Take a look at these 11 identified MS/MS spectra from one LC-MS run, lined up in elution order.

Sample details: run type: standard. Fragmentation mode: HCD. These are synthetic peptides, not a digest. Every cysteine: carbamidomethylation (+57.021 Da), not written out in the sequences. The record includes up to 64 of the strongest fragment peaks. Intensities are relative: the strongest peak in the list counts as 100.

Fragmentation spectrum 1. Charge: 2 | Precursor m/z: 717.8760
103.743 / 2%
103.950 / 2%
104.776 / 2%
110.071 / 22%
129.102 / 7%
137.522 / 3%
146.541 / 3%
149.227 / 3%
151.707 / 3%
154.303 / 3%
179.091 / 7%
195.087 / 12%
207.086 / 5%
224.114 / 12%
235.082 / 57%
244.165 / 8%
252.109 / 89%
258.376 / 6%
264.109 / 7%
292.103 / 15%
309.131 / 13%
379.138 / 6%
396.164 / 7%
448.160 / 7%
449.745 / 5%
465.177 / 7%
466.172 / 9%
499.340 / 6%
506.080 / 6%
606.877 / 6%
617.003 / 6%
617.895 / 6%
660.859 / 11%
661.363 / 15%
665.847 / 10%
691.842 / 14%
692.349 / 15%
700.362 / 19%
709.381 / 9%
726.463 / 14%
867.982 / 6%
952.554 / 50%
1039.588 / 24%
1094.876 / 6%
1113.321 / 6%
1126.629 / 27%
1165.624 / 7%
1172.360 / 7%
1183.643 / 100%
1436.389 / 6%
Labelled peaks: 244.165 y2, 499.340 y4, 726.463 y6, 952.554 y8, 1039.588 y9, 1126.629 y10, 1183.643 y11, 660.859 y12^2, 252.109 b2, 309.131 b3, 396.164 b4, 129.102 y1-H2O, 1165.624 y11-H2O, 235.082 b2-NH3, 292.103 b3-NH3, 379.138 b4-NH3, 465.177 b5-H2O, 466.172 b5-NH3, 224.114 a2, 195.087 int. HG, 110.071 Imm-H, 661.363 y12^2 iso1
Putative IDs:
1. NHGSSPEQVVRPK	secure

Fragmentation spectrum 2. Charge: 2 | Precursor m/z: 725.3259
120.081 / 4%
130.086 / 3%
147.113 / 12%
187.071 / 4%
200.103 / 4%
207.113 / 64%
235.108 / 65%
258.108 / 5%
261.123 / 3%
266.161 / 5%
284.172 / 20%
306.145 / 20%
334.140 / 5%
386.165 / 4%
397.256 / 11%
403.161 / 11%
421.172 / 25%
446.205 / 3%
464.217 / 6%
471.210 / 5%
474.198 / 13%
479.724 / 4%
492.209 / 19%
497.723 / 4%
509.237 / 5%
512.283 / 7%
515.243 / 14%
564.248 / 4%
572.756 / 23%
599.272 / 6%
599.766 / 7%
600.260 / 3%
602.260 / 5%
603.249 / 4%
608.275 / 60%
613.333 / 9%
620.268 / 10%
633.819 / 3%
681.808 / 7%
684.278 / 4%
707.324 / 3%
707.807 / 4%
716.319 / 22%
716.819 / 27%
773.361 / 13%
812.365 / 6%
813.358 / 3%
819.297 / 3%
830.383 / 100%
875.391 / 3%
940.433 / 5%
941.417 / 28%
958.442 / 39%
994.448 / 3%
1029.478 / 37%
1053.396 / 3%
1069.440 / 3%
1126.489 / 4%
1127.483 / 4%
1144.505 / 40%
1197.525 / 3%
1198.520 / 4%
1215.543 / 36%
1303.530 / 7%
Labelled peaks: 147.113 y1, 284.172 y2, 397.256 y3, 512.283 y4, 613.333 y5, 773.361 y6, 830.383 y7, 958.442 y8, 479.724 y8^2, 1029.478 y9, 515.243 y9^2, 1144.505 y10, 572.756 y10^2, 1215.543 y11, 608.275 y11^2, 681.808 y12^2, 235.108 b2, 306.145 b3, 421.172 b4, 492.209 b5, 620.268 b6, 1053.396 b10, 1303.530 b12, 130.086 y1-NH3, 266.161 y2-H2O, 812.365 y7-H2O, 813.358 y7-NH3, 940.433 y8-H2O, 941.417 y8-NH3, 471.210 y8-NH3^2, 1126.489 y10-H2O, 1127.483 y10-NH3, 564.248 y10-NH3^2, 1197.525 y11-H2O, 1198.520 y11-NH3, 599.272 y11-H2O^2, 599.766 y11-NH3^2, 403.161 b4-H2O, 474.198 b5-H2O, 602.260 b6-H2O, 207.113 a2, 464.217 a5, 716.319 precursor-H2O^2, 716.819 precursor-NH3^2, 187.071 int. AD, 200.103 int. AQ, 258.108 int. ADA, 334.140 int. FAD, 386.165 int. ADAQ, 120.081 Imm-F
Putative IDs:
1. SFADAQGCTDLHK	secure

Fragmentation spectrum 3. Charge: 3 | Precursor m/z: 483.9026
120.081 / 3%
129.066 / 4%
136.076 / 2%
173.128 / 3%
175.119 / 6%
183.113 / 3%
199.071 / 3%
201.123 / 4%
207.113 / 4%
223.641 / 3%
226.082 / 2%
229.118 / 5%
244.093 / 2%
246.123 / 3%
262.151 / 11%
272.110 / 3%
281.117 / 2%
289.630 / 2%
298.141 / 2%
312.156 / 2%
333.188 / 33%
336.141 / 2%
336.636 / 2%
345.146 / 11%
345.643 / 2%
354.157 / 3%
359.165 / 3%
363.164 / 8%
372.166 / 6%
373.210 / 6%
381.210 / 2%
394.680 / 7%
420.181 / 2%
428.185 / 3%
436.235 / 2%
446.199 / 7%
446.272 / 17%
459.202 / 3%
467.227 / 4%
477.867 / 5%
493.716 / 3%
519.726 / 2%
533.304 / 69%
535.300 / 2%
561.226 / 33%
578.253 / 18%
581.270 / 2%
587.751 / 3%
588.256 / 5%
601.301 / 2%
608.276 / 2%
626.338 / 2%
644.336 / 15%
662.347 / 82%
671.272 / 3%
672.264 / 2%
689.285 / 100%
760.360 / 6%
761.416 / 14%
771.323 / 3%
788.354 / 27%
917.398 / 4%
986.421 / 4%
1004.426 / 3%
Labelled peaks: 175.119 y1, 262.151 y2, 333.188 y3, 446.272 y4, 223.641 y4^2, 533.304 y5, 662.347 y6, 761.416 y7, 381.210 y7^2, 359.165 b3, 446.199 b4, 561.226 b5, 281.117 b5^2, 689.285 b6, 345.146 b6^2, 788.354 b7, 394.680 b7^2, 917.398 b8, 459.202 b8^2, 1004.426 b9, 644.336 y6-H2O, 436.235 y8-H2O^2, 581.270 y11-NH3^2, 428.185 b4-H2O, 272.110 b5-H2O^2, 671.272 b6-H2O, 672.264 b6-NH3, 336.141 b6-H2O^2, 336.636 b6-NH3^2, 771.323 b7-NH3, 986.421 b9-H2O, 493.716 b9-H2O^2, 760.360 a7, 173.128 int. SL-CO, 183.113 int. SL-H2O, 201.123 int. SL, 229.118 int. VE, 244.093 int. DQ
Putative IDs:
1. RDSSDQVESLASR	secure

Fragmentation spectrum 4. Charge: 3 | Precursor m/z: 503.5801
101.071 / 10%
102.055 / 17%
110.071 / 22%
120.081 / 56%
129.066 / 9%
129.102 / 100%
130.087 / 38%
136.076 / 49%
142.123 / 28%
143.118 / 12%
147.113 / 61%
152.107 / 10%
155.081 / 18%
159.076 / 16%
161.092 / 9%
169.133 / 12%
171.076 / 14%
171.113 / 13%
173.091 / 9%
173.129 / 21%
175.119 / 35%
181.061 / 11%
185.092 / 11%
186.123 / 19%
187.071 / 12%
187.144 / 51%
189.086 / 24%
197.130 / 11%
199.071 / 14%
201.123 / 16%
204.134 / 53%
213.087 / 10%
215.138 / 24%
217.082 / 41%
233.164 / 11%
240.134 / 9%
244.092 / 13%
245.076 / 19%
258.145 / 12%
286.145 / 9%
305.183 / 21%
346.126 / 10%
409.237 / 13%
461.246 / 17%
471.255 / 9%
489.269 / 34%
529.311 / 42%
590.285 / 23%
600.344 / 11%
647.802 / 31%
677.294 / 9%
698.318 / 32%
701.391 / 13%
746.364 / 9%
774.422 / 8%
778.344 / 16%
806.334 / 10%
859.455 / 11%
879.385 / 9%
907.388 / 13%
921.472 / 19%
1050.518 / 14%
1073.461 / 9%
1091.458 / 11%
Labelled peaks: 147.113 y1, 204.134 y2, 305.183 y3, 489.269 y5, 774.422 y7, 921.472 y8, 461.246 y8^2, 1050.518 y9, 590.285 y10^2, 647.802 y11^2, 698.318 y12^2, 215.138 b2, 129.102 y1-H2O, 130.087 y1-NH3, 186.123 y2-H2O, 471.255 y5-H2O, 197.130 b2-H2O, 187.144 a2, 346.126 int. TDE, 102.055 Imm-E, 120.081 Imm-F
Putative IDs:
1. LTDEEFREPSTGK	secure

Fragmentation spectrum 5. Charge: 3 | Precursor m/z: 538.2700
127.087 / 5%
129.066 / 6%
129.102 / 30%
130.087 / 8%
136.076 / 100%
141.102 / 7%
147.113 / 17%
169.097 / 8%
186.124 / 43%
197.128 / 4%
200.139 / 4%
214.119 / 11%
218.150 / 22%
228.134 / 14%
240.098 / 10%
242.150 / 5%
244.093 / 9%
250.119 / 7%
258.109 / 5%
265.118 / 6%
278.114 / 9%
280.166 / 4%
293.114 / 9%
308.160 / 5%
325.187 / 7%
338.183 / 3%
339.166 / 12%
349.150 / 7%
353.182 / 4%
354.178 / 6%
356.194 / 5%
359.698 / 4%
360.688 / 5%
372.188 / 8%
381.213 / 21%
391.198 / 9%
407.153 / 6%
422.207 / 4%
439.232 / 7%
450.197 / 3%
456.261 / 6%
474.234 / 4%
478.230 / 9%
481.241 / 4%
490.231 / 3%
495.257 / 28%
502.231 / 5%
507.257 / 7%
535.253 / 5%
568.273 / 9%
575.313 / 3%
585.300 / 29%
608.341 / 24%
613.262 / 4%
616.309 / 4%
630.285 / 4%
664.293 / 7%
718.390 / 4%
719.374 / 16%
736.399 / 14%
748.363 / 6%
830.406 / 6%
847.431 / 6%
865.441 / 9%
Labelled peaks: 147.113 y1, 218.150 y2, 381.213 y3, 495.257 y4, 608.341 y5, 736.399 y6, 865.441 y7, 214.119 b2, 456.261 b4, 585.300 b5, 748.363 b6, 129.102 y1-H2O, 130.087 y1-NH3, 200.139 y2-H2O, 478.230 y4-NH3, 719.374 y6-NH3, 847.431 y7-H2O, 325.187 b3-NH3, 439.232 b4-NH3, 568.273 b5-NH3, 186.124 a2, 228.134 int. LN, 240.098 int. EQ-H2O, 242.150 int. QL, 244.093 int. NE, 250.119 int. NY-CO, 258.109 int. EQ, 265.118 int. EY-CO, 278.114 int. NY, 293.114 int. EY, 349.150 int. NYA, 354.178 int. KNE-H2O, 356.194 int. QLN, 372.188 int. KNE, 391.198 int. LNY, 535.253 int. KNEY, 136.076 Imm-Y
Putative IDs:
1. NVKNEYEQLNYAK	secure

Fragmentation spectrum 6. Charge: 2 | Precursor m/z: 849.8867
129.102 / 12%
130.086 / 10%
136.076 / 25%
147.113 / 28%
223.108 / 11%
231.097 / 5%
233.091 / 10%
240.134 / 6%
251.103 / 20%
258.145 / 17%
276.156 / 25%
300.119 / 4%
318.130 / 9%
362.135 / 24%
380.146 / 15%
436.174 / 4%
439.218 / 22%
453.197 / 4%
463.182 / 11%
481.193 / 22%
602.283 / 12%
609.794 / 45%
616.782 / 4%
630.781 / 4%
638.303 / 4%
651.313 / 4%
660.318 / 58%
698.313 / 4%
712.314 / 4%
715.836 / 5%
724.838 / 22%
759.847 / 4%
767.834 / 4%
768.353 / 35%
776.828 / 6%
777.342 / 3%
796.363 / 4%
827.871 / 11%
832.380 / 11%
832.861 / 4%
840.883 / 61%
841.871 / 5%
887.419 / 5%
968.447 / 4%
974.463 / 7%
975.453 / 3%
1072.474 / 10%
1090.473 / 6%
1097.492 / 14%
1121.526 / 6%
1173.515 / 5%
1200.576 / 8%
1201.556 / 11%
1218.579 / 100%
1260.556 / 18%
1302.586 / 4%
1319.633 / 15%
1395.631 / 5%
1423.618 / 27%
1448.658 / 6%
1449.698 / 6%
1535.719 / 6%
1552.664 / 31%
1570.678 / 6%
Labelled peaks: 147.113 y1, 276.156 y2, 439.218 y3, 602.283 y4, 887.419 y6, 974.463 y7, 1121.526 y8, 1218.579 y9, 609.794 y9^2, 1319.633 y10, 660.318 y10^2, 1448.658 y11, 724.838 y11^2, 768.353 y12^2, 251.103 b2, 380.146 b3, 481.193 b4, 968.447 b8, 1097.492 b9, 1260.556 b10, 630.781 b10^2, 1423.618 b11, 712.314 b11^2, 1552.664 b12, 776.828 b12^2, 129.102 y1-H2O, 130.086 y1-NH3, 258.145 y2-H2O, 1200.576 y9-H2O, 1201.556 y9-NH3, 651.313 y10-H2O^2, 715.836 y11-H2O^2, 759.847 y12-NH3^2, 233.091 b2-H2O, 362.135 b3-H2O, 463.182 b4-H2O, 767.834 b12-H2O^2, 223.108 a2, 453.197 a4, 1395.631 a11, 840.883 precursor-H2O^2, 231.097 int. ET, 300.119 int. SET-H2O, 318.130 int. SET, 136.076 Imm-Y
Putative IDs:
1. YSETPFSREYYEK	secure

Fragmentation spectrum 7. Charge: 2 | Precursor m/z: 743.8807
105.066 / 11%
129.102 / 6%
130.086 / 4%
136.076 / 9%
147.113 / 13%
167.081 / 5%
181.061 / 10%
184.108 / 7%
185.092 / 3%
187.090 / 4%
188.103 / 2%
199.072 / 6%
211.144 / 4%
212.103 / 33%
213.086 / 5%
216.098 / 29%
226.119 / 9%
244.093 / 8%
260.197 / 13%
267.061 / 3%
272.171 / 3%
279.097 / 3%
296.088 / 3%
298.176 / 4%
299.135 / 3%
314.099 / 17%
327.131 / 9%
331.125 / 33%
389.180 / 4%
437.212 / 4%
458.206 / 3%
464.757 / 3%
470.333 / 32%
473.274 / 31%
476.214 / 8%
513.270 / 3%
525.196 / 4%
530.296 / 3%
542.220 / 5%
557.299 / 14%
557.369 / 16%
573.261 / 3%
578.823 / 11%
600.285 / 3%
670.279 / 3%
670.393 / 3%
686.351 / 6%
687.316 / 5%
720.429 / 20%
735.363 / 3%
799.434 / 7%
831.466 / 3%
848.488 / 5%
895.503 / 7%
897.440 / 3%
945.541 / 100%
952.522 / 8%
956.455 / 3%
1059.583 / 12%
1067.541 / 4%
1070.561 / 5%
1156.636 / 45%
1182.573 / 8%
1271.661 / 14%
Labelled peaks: 147.113 y1, 260.197 y2, 470.333 y4, 557.369 y5, 720.429 y6, 848.488 y7, 945.541 y8, 473.274 y8^2, 1059.583 y9, 530.296 y9^2, 1156.636 y10, 578.823 y10^2, 1271.661 y11, 216.098 b2, 331.125 b3, 542.220 b5, 129.102 y1-H2O, 130.086 y1-NH3, 831.466 y7-NH3, 464.757 y8-NH3^2, 199.072 b2-NH3, 314.099 b3-NH3, 525.196 b5-NH3, 188.103 a2, 735.363 precursor-NH3^2, 167.081 int. SP-H2O, 184.108 int. PN-CO, 185.092 int. SP, 211.144 int. PI, 212.103 int. PN, 213.086 int. DP, 226.119 int. PQ, 244.093 int. QD, 298.176 int. SPI, 327.131 int. DPN, 389.180 int. PQY, 437.212 int. PNPQ, 476.214 int. PQYS, 686.351 int. PQYSPI, 136.076 Imm-Y
Putative IDs:
1. SQDPNPQYSPIIK	secure

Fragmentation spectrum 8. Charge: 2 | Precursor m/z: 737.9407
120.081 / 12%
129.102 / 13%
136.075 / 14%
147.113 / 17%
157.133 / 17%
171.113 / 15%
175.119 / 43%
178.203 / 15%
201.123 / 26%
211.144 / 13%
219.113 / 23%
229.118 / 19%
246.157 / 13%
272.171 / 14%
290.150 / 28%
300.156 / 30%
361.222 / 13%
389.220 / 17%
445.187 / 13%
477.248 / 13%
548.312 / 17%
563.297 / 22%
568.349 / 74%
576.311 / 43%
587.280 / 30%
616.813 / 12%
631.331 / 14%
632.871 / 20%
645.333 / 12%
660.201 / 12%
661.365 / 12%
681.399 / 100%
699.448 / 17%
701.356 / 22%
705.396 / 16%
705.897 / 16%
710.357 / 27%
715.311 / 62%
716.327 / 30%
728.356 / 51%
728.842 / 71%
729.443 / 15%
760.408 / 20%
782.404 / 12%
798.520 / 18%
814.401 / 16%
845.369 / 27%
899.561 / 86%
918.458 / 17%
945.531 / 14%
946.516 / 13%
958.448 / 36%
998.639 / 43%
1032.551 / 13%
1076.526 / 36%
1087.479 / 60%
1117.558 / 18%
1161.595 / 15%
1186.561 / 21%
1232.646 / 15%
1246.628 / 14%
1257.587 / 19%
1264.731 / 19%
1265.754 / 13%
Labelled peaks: 175.119 y1, 699.448 y6, 798.520 y7, 899.561 y8, 998.639 y9, 568.349 y10^2, 1264.731 y11, 632.871 y11^2, 681.399 y12^2, 211.144 b2, 477.248 b4, 576.311 b5
Putative IDs:
1. LPEHVTVQVVVVR	secure

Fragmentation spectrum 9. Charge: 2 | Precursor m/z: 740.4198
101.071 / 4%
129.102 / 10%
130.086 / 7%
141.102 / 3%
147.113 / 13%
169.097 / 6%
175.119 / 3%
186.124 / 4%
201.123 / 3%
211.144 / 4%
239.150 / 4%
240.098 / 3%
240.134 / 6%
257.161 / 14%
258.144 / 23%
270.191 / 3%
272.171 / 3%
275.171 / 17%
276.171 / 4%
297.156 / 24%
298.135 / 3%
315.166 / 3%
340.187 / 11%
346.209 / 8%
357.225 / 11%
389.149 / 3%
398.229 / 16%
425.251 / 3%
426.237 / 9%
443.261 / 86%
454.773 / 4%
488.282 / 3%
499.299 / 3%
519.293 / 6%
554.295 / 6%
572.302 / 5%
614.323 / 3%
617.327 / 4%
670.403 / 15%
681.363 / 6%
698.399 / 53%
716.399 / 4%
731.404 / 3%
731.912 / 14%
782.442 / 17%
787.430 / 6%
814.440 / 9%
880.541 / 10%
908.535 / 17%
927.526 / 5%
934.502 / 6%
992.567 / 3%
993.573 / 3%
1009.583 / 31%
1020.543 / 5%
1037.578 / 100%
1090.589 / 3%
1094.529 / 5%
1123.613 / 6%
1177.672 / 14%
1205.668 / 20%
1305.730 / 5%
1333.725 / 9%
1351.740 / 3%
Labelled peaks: 147.113 y1, 275.171 y2, 346.209 y3, 443.261 y4, 572.302 y5, 782.442 y7, 1123.613 y10, 270.191 b2, 357.225 b3, 698.399 b6, 398.229 b7^2, 908.535 b8, 454.773 b8^2, 1037.578 b9, 519.293 b9^2, 1205.668 b11, 1333.725 b12, 129.102 y1-H2O, 130.086 y1-NH3, 257.161 y2-H2O, 258.144 y2-NH3, 425.251 y4-H2O, 426.237 y4-NH3, 554.295 y5-H2O, 1305.730 y12-H2O, 1020.543 b9-NH3, 670.403 a6, 880.541 a8, 1009.583 a9, 1177.672 a11, 731.912 precursor-NH3^2, 141.102 int. PA-CO, 169.097 int. PA, 201.123 int. LS, 211.144 int. PL, 297.156 int. PAQ, 340.187 int. PLE, 681.363 int. PPFPLE, 101.071 Imm-Q
Putative IDs:
1. RLSPPFPLEPAQK	secure

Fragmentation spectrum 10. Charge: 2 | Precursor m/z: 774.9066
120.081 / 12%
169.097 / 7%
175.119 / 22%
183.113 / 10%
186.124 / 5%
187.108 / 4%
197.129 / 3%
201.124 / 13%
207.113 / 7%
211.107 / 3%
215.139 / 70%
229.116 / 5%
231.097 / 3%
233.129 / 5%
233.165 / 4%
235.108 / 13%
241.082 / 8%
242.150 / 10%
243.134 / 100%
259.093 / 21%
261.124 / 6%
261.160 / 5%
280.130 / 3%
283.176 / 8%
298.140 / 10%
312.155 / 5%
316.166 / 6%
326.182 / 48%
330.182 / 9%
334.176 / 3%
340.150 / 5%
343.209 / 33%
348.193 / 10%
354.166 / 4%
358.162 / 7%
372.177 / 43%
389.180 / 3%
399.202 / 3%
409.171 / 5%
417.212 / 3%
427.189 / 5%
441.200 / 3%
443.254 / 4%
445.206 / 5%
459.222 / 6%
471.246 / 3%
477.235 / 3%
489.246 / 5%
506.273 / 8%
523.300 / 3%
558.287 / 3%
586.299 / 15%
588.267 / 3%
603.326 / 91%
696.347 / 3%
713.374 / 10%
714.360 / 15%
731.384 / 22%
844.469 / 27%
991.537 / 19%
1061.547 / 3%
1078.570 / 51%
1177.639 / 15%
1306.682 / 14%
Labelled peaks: 175.119 y1, 343.209 y3, 506.273 y4, 603.326 y5, 731.384 y6, 844.469 y7, 991.537 y8, 1078.570 y9, 1177.639 y10, 1306.682 y11, 243.134 b2, 372.177 b3, 471.246 b4, 326.182 y3-NH3, 489.246 y4-NH3, 586.299 y5-NH3, 714.360 y6-NH3, 1061.547 y9-NH3, 354.166 b3-H2O, 215.139 a2, 443.254 a4, 169.097 int. PA, 187.108 int. VS, 201.124 int. EV-CO, 207.113 int. SF-CO, 211.107 int. EV-H2O, 229.116 int. EV, 231.097 int. EE-CO, 233.129 int. PY-CO, 233.165 int. FL-CO, 235.108 int. SF, 241.082 int. EE-H2O, 242.150 int. LQ, 259.093 int. EE, 261.124 int. PY, 261.160 int. FL, 316.166 int. VSF-H2O, 330.182 int. SFL-H2O, 334.176 int. VSF, 340.150 int. EEV-H2O, 348.193 int. SFL, 358.162 int. EEV, 389.180 int. QPY, 120.081 Imm-F
Putative IDs:
1. LEEVSFLQPYPAR	secure

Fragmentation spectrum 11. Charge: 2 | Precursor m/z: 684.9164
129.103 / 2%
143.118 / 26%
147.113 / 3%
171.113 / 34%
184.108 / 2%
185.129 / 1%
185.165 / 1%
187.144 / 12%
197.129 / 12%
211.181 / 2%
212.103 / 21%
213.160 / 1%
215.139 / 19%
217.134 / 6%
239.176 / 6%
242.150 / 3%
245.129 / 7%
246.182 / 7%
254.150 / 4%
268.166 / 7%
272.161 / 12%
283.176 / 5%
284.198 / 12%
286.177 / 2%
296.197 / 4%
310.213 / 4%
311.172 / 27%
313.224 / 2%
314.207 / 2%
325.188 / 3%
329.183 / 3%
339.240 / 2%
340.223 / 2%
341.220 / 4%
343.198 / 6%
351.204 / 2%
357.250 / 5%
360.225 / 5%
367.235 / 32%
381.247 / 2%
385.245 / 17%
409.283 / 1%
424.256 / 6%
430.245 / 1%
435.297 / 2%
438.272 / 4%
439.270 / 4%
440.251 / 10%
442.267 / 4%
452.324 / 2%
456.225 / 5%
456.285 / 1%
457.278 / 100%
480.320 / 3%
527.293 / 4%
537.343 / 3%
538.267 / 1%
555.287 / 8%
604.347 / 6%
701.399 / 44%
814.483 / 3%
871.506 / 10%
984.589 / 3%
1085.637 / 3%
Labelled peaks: 147.113 y1, 246.182 y2, 360.225 y3, 457.278 y4, 604.347 y5, 701.399 y6, 351.204 y6^2, 814.483 y7, 871.506 y8, 984.589 y9, 1085.637 y10, 171.113 b2, 284.198 b3, 385.245 b4, 129.103 y1-H2O, 343.198 y3-NH3, 439.270 y4-H2O, 440.251 y4-NH3, 367.235 b4-H2O, 480.320 b5-H2O, 537.343 b6-H2O, 143.118 a2, 357.250 a4, 184.108 int. PN-CO, 185.165 int. VI-CO, 187.144 int. IT-CO, 197.129 int. IT-H2O, 212.103 int. PN, 213.160 int. VI, 215.139 int. IT, 217.134 int. PF-CO, 245.129 int. PF, 254.150 int. TIG-H2O, 268.166 int. GIP, 272.161 int. TIG, 296.197 int. VIT-H2O, 311.172 int. PNV, 314.207 int. VIT, 381.247 int. IGIP, 456.225 int. PFPN
Putative IDs:
1. AVITIGIPFPNVK	secure